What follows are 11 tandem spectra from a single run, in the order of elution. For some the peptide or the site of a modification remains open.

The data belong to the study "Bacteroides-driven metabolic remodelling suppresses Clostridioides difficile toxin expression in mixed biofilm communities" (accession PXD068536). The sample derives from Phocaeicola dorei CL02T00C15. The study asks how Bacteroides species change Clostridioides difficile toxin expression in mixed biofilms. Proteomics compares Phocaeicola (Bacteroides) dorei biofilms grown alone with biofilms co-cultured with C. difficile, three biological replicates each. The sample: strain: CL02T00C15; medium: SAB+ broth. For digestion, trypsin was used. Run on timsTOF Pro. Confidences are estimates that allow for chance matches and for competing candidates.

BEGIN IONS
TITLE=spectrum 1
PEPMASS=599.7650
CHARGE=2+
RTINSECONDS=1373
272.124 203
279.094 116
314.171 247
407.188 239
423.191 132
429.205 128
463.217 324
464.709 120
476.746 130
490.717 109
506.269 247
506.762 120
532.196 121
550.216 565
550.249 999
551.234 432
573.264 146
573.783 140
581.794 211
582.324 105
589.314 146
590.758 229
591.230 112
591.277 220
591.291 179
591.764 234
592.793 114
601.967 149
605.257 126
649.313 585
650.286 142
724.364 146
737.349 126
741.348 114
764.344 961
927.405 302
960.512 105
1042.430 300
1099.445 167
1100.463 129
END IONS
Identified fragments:
463.217: y5
550.249: y6 +S
649.313: y7 +V
764.344: y8 +D
927.405: y9 +Y
1042.430: y10 +D
1099.445: y11 +G
272.124: b3 +VGD
550.216: b5 +YD
532.196: b5-H2O
590.758: parent-H2O++
Top candidate: VGDYDVSGSDGK
How sure: almost certain, 99%

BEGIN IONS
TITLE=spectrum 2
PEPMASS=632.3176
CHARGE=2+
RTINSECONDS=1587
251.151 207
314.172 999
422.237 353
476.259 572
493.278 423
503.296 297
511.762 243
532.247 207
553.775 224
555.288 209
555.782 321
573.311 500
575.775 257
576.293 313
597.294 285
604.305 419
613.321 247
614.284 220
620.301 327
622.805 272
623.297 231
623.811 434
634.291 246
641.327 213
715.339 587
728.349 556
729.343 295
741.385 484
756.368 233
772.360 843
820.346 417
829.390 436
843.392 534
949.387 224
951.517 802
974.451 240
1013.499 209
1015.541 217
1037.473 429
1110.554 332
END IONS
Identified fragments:
503.296: y5
1037.473: y10
575.775: y11++ +I
597.294: b6-NH3
623.811: parent-NH3++
Top candidate: IIGDNTM(+15.99)GVTAR
How sure: highly likely, 90%

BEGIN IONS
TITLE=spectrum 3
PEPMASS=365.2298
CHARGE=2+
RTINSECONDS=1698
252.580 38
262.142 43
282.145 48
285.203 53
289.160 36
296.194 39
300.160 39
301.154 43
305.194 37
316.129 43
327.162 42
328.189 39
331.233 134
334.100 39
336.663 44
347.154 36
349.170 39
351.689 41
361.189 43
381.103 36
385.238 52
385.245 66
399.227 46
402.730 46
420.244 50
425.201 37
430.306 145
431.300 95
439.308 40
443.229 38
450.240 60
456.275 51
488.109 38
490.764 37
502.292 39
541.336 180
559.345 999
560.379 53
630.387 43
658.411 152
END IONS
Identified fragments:
331.233: y3 +ALK
430.306: y4 +V
559.345: y5 +E
658.411: y6 +V
300.160: b3 +AVE
399.227: b4 +V
541.336: y5-H2O
282.145: b3-H2O
328.189: int. VEV
Top candidate: AVEVALK
How sure: highly likely, 95%

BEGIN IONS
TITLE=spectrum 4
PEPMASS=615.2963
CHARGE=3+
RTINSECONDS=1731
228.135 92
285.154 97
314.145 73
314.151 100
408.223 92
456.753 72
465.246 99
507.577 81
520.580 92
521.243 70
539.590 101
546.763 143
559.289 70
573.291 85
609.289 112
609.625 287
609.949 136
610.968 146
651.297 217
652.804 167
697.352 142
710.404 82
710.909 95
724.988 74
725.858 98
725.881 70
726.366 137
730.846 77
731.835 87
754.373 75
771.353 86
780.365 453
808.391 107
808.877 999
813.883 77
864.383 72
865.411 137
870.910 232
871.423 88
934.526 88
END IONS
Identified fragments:
651.297: y5
546.763: y9++
652.804: y11++ +PD
731.835: y13++ +GT
780.365: y14++ +P
520.580: y14+++
808.877: y15++ +G
865.411: y16++ +L
228.135: b2 +NL
285.154: b3 +G
771.353: y14-H2O++
609.289: parent-H2O+++
609.625: parent-NH3+++
Top candidate: NLGPGTPDTKPDPDEYK
How sure: highly likely, 90%

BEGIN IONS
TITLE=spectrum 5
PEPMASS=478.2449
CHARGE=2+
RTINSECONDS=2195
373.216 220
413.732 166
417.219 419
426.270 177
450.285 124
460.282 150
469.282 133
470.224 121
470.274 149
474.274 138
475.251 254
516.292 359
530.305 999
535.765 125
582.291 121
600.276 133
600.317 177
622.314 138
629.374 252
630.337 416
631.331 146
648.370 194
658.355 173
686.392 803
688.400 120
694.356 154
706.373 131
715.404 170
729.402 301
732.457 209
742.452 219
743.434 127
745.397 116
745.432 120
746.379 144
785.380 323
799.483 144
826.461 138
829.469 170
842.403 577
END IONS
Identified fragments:
475.251: y4
622.314: y5 +F
785.380: y6 +Y
842.403: y7 +G
694.356: b6
Top candidate: IGYFNVDK
How sure: almost certain, 99%

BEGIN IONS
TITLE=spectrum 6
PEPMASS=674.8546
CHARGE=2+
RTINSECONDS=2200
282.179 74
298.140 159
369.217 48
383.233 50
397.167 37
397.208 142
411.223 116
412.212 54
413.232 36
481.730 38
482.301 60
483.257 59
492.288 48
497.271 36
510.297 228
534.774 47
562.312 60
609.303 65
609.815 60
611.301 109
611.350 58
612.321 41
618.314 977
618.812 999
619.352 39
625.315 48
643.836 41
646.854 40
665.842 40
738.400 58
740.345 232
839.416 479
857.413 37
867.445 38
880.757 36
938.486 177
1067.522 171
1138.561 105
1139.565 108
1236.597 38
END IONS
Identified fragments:
611.301: y5
740.345: y6 +E
839.416: y7 +V
938.486: y8 +V
1067.522: y9 +E
1138.561: y10 +A
618.314: y11++ +P
282.179: b3 +LPA
411.223: b4 +E
510.297: b5 +V
738.400: b7 +VE
867.445: b8 +E
609.303: y11-H2O++
492.288: b5-H2O
665.842: parent-H2O++
298.140: int. PAE
397.208: int. PAEV
625.315: int. PAEVVE
618.812: y11++ isotope
1139.565: y10 isotope
Top candidate: LPAEVVEETYAK
How sure: almost certain, 99%

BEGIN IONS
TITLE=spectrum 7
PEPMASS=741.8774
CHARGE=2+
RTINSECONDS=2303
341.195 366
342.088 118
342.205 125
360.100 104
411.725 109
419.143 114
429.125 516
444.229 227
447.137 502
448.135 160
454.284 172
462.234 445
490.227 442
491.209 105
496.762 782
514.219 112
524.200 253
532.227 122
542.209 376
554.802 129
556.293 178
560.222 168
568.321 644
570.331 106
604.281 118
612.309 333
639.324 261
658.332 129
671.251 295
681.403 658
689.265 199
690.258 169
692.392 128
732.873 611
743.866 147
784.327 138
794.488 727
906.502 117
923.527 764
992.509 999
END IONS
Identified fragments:
341.195: y3 +HGK
454.284: y4 +I
568.321: y5 +N
681.403: y6 +I
794.488: y7 +I
923.527: y8 +E
360.100: b3 +EDD
447.137: b4 +S
560.222: b5 +I
689.265: b6 +E
906.502: y8-NH3
342.088: b3-H2O
429.125: b4-H2O
542.209: b5-H2O
671.251: b6-H2O
784.327: b7-H2O
419.143: a4
532.227: a5
732.873: parent-H2O++
Top candidate: EDDSIEIINIHGK
How sure: almost certain, 99%

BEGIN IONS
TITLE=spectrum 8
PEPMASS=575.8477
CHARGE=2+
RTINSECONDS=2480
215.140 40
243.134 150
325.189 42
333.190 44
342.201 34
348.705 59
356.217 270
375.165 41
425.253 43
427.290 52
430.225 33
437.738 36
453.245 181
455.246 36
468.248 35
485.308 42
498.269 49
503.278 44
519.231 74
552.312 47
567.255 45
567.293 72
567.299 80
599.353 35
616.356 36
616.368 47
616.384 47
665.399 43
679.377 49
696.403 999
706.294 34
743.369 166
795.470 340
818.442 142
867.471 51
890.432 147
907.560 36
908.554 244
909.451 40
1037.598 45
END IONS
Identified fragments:
696.403: y6
348.705: y6++
342.201: b3 +VLE
679.377: y6-NH3
356.217: int. LEI
Top candidate: VLEIKIHNGK
How sure: about even, 60%

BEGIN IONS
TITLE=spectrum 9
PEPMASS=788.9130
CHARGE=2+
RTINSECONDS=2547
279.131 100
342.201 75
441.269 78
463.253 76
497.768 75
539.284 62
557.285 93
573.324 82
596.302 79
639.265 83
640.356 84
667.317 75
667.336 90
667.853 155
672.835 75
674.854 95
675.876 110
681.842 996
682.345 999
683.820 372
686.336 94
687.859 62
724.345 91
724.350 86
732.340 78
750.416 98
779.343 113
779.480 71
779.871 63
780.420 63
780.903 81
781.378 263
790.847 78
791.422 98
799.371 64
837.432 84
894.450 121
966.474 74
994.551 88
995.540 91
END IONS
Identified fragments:
573.324: y5
837.432: y7 +TY
966.474: y8 +E
681.842: y12++
596.302: y10-NH3++
672.835: y12-H2O++
682.345: y12++ isotope
Top candidate: TLPGIEETYPDTLK
How sure: highly likely, 90%

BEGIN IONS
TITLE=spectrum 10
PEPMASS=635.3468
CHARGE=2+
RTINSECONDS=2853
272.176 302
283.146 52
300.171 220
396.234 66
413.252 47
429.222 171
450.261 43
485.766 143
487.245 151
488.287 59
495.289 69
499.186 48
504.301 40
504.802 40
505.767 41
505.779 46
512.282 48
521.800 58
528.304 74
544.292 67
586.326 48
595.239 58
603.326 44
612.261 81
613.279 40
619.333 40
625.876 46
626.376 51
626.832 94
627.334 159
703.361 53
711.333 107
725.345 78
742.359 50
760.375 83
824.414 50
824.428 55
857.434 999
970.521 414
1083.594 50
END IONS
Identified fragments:
703.361: y6
760.375: y7 +G
857.434: y8 +P
429.222: y8++
970.521: y9 +L
485.766: y9++
1083.594: y10 +I
300.171: b2 +WI
413.252: b3 +L
742.359: y7-H2O
272.176: a2
626.832: parent-NH3++
612.261: int. PGNDDL
Top candidate: WILPGNDDLVK
How sure: almost certain, 99%

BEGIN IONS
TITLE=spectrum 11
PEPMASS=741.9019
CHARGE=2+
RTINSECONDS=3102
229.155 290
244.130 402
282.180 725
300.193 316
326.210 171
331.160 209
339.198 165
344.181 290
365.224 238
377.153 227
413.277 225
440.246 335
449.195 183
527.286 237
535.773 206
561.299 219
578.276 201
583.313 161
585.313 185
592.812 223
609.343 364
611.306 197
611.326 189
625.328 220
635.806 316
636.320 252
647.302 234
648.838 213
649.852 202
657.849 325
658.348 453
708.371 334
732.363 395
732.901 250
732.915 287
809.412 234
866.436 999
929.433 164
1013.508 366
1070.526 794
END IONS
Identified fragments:
561.299: y5
708.371: y6 +F
809.412: y7 +T
866.436: y8 +G
1013.508: y9 +F
1070.526: y10 +G
535.773: y10++
300.193: b3 +VSL
413.277: b4 +I
583.313: y11-H2O++
282.180: b3-H2O
732.901: parent-H2O++
Top candidate: VSLIGFGTFSVAER
How sure: almost certain, 99%